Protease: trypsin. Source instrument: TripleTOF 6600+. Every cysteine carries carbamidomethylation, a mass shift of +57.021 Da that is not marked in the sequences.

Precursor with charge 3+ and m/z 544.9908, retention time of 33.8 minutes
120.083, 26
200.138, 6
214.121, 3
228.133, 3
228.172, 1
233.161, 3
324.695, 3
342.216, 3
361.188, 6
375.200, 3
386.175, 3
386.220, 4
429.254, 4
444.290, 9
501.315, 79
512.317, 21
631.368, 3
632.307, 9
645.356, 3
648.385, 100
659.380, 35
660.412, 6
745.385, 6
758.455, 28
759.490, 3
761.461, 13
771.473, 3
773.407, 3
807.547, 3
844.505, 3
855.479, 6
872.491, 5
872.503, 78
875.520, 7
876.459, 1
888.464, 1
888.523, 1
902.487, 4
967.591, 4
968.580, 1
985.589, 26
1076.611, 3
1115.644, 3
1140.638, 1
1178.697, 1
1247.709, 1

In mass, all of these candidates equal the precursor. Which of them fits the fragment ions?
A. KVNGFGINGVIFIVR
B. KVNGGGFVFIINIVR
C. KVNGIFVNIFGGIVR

Option C, KVNGIFVNIFGGIVR. The b and y ions that match come to 2 for A, 3 for B and 13 for C.

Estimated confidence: confident, 99%
Peak assignments:
- y4, 444.290
- y5, 501.315
- y6, 648.385
- y6^2, 324.695
- y7, 761.461
- y8, 875.520
- b2, 228.172
- b3, 342.216
- b5, 512.317
- b6, 659.380
- b7, 758.455
- b8, 872.503
- b9, 985.589
- y6-17, 631.368
- b8-17, 855.479
- b9-18, 967.591
- b10-17, 1115.644
- a8, 844.505
- internal NI-28, 200.138
- internal VN, 214.121
- internal NI, 228.133
- internal FVN, 361.188
- immonium F, 120.083